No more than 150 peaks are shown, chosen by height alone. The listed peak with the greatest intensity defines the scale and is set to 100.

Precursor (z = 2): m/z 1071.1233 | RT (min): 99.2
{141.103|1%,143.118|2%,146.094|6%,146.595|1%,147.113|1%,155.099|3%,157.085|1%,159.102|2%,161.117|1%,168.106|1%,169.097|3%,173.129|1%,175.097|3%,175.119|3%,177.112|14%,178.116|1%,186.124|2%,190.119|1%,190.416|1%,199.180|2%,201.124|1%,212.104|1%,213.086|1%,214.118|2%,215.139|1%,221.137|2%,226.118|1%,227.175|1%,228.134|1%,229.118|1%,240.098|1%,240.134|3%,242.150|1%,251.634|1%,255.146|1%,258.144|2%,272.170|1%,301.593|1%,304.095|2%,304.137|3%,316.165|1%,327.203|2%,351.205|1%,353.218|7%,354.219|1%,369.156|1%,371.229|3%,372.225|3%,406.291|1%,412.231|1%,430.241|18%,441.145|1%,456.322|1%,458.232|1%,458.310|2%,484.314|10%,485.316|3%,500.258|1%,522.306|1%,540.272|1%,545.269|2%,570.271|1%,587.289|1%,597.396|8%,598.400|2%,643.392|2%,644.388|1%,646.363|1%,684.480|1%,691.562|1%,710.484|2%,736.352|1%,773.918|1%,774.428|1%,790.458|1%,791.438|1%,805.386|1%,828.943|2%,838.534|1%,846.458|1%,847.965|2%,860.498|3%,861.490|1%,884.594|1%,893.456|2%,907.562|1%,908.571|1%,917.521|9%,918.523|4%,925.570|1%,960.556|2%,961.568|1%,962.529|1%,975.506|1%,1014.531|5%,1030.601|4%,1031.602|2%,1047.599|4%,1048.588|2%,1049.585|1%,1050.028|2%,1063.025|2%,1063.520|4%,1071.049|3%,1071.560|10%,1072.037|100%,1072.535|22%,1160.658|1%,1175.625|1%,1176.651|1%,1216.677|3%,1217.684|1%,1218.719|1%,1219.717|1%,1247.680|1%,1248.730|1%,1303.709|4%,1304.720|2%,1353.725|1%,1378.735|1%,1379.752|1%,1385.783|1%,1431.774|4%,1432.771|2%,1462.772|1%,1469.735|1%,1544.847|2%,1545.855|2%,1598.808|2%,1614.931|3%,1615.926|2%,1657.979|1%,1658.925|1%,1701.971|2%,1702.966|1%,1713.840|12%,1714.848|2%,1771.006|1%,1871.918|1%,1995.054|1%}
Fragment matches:
| m/z | ion |
|---|---|
| 175.119 | y1 |
| 522.306 | y4 |
| 860.498 | y7 |
| 917.521 | y8 |
| 1030.601 | y9 |
| 1216.677 | y10 |
| 1303.709 | y11 |
| 1431.774 | y12 |
| 1544.847 | y13 |
| 1771.006 | y15 |
| 258.144 | b2 |
| 371.229 | b3 |
| 484.314 | b4 |
| 597.396 | b5 |
| 710.484 | b6 |
| 838.534 | b7 |
| 925.570 | b8 |
| 240.134 | b2-H2O |
| 353.218 | b3-H2O |
| 907.562 | b8-H2O |
| 143.118 | a1 |
| 354.219 | b3-H2O isotope |
| 485.316 | b4 isotope |
| 598.400 | b5 isotope |
| 908.571 | b8-H2O isotope |
| 918.523 | y8 isotope |
| 1031.602 | y9 isotope |
| 1217.684 | y10 isotope |
| 1304.720 | y11 isotope |
| 1432.771 | y12 isotope |
| 1545.855 | y13 isotope |
Best hit: (cam)-ISLLLIQSWLGPLQFLSR
Certainty: 75%
Competing matches: other (25%)
Observed mass: 2140.232 Da

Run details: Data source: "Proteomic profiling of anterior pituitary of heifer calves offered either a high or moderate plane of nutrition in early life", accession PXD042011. Material from Bos taurus was analysed. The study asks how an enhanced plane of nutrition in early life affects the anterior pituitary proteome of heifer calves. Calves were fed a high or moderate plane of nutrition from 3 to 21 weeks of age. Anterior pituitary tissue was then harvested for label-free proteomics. Experimental condition: material: anterior pituitary; time: 21 weeks of age. The peptides come from proteins digested with trypsin. Instrument = Q Exactive HF; fragmentation = HCD.